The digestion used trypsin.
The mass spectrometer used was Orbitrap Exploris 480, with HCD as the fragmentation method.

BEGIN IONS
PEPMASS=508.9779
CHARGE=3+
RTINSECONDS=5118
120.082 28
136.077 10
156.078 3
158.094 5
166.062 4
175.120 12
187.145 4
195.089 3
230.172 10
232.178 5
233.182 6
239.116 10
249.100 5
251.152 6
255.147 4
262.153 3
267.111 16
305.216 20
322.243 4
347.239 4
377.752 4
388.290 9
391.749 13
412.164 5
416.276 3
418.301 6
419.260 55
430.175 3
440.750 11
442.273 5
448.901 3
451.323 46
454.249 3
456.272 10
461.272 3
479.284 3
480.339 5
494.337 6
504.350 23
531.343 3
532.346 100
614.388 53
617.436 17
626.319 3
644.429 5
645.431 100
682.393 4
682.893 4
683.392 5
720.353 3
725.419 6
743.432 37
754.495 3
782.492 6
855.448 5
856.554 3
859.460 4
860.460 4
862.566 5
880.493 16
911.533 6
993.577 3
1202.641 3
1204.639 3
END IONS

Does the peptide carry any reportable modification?
Yes. Modification list: a TMTpro tag on the N-terminus and a TMTpro tag on K7.

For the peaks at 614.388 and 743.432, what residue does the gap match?
The spacing comes out at 129.044. That corresponds to glutamate (E), residue mass 129.043.

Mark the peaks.
Imm-Y (136.077) | int HE-CO (239.116) | int HE-H2O (249.100) | int LH (251.152) | int HE (267.111) | cleaved tag (305.216) | b4++ (391.749) | int HEY-H2O (412.164) | b1 (419.260) | int HEY (430.175) | y4++ (440.750) | y1 (451.323) | b5++ (456.272) | a2 (504.350) | b2 (532.346) | y2 (614.388) | a3 (617.436) | b3 (645.431) | y3-H2O (725.419) | y3 (743.432) | a4 (754.495) | b4 (782.492) | y4 (880.493) | b5 (911.533) | y5 (993.577)

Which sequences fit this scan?
[TMTpro]-NLLHEYK[TMTpro]
Probability correct: 99%

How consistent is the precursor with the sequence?
The computed m/z is 508.9725; the error is therefore +10.6 ppm.

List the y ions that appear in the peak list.
y1, y2, y3, y4 and y5.